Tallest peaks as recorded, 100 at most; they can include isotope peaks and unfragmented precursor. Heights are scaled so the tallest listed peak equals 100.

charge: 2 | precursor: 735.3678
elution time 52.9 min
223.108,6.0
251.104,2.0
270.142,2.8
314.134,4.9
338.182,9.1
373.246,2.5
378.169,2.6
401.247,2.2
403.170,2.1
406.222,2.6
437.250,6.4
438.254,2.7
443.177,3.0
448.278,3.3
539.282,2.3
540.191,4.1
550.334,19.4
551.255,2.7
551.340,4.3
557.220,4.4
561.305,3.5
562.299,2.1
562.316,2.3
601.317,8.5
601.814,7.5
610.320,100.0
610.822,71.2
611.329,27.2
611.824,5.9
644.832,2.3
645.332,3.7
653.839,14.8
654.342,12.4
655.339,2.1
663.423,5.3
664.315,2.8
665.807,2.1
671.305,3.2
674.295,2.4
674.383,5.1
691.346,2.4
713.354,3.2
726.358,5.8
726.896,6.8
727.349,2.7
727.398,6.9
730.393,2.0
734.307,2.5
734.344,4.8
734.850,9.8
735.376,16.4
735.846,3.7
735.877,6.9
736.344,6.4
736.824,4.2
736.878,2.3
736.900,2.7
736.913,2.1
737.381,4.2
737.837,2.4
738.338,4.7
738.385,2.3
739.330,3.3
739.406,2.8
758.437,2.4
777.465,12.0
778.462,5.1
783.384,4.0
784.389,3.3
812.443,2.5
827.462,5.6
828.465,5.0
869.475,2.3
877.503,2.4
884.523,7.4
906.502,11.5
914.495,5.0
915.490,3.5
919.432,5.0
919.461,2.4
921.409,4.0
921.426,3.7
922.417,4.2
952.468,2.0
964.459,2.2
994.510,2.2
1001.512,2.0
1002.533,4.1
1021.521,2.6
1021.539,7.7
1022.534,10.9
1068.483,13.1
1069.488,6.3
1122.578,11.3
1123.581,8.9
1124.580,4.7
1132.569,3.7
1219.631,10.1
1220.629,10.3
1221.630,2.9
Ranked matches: no peptide assigned
Measured neutral mass: 1468.721 Da

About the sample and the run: The sample was obtained from Adineta vaga. Conditions of this sample: material: whole animal soluble protein extract. The proteins had been digested by trypsin. Run on timsTOF Pro.